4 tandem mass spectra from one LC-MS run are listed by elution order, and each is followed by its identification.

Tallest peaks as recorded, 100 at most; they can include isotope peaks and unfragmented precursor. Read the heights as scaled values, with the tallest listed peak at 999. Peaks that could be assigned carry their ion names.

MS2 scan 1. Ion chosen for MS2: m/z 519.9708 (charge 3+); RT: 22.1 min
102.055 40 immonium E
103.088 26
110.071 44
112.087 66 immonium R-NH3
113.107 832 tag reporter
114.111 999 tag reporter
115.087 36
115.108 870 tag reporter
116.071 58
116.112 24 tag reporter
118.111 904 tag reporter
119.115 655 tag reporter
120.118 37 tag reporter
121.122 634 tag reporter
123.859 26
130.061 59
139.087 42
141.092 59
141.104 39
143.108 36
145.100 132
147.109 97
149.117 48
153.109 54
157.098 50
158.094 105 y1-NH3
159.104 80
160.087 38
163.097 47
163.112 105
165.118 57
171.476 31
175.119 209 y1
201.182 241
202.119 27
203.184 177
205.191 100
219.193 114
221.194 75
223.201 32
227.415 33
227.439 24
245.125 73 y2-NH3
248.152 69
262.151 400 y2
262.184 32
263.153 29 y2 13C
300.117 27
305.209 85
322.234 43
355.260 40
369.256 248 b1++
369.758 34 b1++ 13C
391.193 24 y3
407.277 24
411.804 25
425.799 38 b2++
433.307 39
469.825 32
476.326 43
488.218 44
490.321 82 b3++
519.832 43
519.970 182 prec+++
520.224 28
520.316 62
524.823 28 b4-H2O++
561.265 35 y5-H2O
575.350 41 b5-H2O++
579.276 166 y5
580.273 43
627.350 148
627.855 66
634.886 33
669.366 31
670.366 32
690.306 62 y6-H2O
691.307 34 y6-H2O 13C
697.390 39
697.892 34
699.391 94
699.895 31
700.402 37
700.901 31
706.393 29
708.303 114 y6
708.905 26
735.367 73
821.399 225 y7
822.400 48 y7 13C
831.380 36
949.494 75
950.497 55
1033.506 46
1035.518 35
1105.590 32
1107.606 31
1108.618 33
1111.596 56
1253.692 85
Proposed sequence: (+304.21)-K(+304.21)LESTESR
Chance of being right: 99%
Competing matches: n/a
Bonds covered: 6 of 7

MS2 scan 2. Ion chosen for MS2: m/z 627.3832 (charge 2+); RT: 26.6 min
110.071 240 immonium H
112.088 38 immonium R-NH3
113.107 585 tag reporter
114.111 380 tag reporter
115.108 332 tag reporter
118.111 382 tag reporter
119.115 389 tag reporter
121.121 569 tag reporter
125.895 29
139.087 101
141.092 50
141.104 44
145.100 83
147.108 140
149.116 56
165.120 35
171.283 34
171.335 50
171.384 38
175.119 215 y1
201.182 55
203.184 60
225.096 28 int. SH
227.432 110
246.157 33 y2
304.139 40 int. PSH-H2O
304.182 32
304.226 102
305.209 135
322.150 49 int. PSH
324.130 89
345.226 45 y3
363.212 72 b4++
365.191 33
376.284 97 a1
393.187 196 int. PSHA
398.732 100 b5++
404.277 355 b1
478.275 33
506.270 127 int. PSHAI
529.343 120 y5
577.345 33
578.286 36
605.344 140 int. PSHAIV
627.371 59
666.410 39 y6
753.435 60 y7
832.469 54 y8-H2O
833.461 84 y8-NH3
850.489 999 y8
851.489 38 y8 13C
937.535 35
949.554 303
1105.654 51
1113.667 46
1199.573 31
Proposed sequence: (+304.21)-VPSHAIVAR
Chance of being right: 99%
Competing matches: n/a
Bonds covered: 8 of 8

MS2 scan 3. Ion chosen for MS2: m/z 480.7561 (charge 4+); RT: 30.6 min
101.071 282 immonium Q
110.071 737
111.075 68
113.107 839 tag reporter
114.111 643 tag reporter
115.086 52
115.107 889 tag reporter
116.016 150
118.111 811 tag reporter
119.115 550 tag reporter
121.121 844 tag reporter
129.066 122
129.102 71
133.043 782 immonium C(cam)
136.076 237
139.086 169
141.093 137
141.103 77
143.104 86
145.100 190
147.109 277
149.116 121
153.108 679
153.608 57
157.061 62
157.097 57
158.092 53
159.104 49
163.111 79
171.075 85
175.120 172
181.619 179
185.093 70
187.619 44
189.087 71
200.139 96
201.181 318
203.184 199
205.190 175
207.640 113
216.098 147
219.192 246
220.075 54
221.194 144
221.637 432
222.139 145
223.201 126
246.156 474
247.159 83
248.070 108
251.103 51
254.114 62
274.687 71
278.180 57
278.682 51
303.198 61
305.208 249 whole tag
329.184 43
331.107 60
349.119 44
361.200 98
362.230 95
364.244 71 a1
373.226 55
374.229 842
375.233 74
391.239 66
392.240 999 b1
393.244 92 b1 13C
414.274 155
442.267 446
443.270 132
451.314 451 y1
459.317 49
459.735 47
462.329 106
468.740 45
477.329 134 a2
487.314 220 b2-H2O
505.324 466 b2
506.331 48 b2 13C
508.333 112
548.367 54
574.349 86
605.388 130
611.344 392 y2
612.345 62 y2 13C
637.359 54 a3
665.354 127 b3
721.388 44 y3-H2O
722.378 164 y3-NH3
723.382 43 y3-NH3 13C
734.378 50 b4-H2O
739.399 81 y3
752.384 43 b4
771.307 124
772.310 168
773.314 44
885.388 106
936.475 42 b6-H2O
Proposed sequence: (+304.21)-SIC(+57.02)STTNIQC(+57.02)K(+304.21)
Chance of being right: 99%
Competing matches: n/a
Bonds covered: 7 of 10
Protein: Ribonuclease 4 (RNASE4, A0A452E4F5)

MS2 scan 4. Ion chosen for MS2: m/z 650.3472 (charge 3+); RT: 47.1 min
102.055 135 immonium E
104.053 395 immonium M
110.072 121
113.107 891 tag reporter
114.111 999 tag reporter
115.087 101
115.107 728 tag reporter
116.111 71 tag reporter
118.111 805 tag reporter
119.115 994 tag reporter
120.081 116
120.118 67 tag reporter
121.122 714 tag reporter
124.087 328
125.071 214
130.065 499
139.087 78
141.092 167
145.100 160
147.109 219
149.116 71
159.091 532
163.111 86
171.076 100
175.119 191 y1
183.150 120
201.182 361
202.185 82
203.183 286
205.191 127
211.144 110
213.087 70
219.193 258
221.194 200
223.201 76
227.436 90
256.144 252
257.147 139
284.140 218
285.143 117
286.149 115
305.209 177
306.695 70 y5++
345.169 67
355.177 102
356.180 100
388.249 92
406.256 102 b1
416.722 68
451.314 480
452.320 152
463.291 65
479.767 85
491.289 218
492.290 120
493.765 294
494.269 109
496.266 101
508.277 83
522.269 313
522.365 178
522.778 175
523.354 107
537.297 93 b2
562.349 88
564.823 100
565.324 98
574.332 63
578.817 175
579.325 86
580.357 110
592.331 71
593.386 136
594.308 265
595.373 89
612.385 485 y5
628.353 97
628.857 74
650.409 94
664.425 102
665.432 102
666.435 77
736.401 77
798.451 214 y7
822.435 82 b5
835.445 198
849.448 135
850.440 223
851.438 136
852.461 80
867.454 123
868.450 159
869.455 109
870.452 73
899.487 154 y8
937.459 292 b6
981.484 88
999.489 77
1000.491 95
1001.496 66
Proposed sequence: (+304.21)-TMGIDDLTGEPLVQR
Chance of being right: 99%
Competing matches: n/a
Bonds covered: 8 of 14
Protein: GTP:AMP phosphotransferase AK3, mitochondrial (AK3, A0A452FYF6)

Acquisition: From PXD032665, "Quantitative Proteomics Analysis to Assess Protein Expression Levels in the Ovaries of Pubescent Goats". Sample source (organism): Capra hircus. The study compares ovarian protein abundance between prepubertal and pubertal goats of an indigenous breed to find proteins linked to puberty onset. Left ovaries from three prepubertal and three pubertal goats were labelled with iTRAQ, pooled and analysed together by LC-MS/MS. Sample conditions: strain: Anhui white goat; material: ovary; itraq mix: prepubertal and pubertal ovaries. Peptides were produced with trypsin as the protease. Source instrument: Q Exactive HF.